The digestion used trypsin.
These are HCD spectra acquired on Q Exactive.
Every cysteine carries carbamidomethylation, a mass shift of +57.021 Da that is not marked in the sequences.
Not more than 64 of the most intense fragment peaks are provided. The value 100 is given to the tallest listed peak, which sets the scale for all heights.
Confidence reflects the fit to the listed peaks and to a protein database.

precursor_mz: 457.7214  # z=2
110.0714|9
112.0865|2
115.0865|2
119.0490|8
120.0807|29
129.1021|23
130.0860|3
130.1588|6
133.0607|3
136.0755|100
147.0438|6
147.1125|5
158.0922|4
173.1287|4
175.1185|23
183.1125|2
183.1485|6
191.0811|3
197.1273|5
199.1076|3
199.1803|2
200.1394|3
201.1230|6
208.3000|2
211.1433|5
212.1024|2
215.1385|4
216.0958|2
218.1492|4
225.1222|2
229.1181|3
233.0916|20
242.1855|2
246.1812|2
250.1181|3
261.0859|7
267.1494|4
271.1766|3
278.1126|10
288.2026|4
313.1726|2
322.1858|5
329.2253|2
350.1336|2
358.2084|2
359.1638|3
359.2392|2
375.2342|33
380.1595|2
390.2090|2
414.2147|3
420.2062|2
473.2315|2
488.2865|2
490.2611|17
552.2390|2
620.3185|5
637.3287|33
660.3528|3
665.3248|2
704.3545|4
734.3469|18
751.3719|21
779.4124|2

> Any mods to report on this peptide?
None to report.

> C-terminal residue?
The residue is arginine (R).

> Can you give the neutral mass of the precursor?
913.428 Da, where the mass equals 2 times (m/z − 1.00728).

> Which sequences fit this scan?
YNFDSIR
Estimated probability: 99%
Next best: -

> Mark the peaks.
136.0755 (Imm-Y), 637.3287 (y5), 375.2342 (y3), 120.0807 (Imm-F), 175.1185 (y1), 751.3719 (y6), 734.3469 (y6-NH3), 490.2611 (y4), 278.1126 (b2), 261.0859 (b2-NH3), 201.1230 (int. SI), 173.1287 (int. SI-CO), 288.2026 (y2), 158.0922 (y1-NH3), 250.1181 (a2), 271.1766 (y2-NH3), 358.2084 (y3-NH3), 112.0865 (Imm-R-NH3), 183.1125 (int. SI-H2O), 350.1336 (int. FDS), 473.2315 (y4-NH3)

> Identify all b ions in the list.
b2.

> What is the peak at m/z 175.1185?
m/z 175.1185 is labelled y1, which refers to the last residue (R), charge 1+.